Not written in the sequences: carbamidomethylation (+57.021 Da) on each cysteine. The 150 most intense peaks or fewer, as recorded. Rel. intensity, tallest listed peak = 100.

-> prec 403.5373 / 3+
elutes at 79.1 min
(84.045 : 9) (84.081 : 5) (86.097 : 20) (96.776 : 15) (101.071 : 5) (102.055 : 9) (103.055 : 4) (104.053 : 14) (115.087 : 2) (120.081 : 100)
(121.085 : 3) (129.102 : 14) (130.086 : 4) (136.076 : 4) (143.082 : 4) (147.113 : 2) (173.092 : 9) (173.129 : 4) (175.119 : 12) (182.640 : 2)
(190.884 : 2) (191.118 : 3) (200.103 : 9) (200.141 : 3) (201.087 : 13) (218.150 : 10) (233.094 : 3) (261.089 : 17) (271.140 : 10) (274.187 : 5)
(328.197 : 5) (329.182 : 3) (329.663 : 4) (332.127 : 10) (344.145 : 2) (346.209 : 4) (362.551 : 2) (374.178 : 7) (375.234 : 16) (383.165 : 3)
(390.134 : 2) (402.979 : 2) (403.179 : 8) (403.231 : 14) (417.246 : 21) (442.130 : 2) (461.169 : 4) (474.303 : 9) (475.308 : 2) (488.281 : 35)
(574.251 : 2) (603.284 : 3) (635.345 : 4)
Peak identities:
immonium E-H2O	84.045
immonium K-NH3	84.081
immonium L/I	86.097
immonium Q	101.071
immonium E	102.055
immonium M	104.053
internal AA-CO	115.087
immonium F	120.081
immonium F isotope	121.085
y1-H2O	129.102
y1-NH3	130.086
internal AA	143.082
y1	147.113
a2	173.092
internal AQ	200.103
y2-H2O	200.141
b2	201.087
y2	218.150
internal EM-CO	233.094
internal EM	261.089
internal AAQ	271.140
y3-H2O	328.197
y3-NH3	329.182
b3	332.127
y3	346.209
internal EME	390.134
internal LFAA	403.231
y4	417.246
b4	461.169
y5	488.281
b5	574.251
y6	635.345
Peptide matches:
* AEMELFAAQAK - 99%
Precursor error: -0.5 ppm | Share of listed intensity explained: 77% | Protein: NAD(P) transhydrogenase subunit alpha (pntA, P07001) | Taxon: Escherichia coli | Neutral mass: 1207.590 Da

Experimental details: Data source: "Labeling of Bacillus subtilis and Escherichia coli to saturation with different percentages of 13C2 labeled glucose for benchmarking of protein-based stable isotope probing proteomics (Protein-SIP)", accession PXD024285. Species listed for the study: Escherichia coli and Bacillus subtilis subsp. subtilis 6051-HGW. Conditions of this sample: strain: K12; material: cells; medium: M9 minimal medium with glucose; treatment: glucose-2-13C labeling; dose: 0% 13C2 glucose (natural abundance). Digestion was done with trypsin. The measurements used Q Exactive Plus as the mass spectrometer and HCD for fragmentation.